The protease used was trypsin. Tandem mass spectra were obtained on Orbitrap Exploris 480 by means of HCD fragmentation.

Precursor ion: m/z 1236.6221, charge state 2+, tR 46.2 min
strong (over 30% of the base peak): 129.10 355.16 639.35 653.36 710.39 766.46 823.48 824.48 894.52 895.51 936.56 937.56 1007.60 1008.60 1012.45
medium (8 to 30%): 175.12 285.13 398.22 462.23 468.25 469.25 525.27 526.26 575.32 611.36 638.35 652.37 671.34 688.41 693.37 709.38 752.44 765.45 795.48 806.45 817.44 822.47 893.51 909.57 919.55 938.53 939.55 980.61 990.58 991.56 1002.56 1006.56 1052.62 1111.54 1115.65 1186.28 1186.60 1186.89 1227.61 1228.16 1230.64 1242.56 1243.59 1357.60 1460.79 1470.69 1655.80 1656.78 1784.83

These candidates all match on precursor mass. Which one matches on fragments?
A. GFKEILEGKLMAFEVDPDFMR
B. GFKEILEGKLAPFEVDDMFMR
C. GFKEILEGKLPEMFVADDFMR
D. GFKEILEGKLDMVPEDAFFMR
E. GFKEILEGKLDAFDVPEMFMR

D
Number of matched b and y ions: 11 for A, 11 for B, 11 for C, 16 for D and 12 for E.

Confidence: 0.99
Marked peaks:
175.12,y1
462.23,b4
575.32,b5
671.34,y5
688.41,b6
817.44,b7
1002.56,b9
1012.45,y8
1111.54,y9
1115.65,b10
1227.61,precursor-H2O²⁺
1242.56,y10
1357.60,y11
1460.79,b13
1470.69,y12
1655.80,y14
1784.83,y15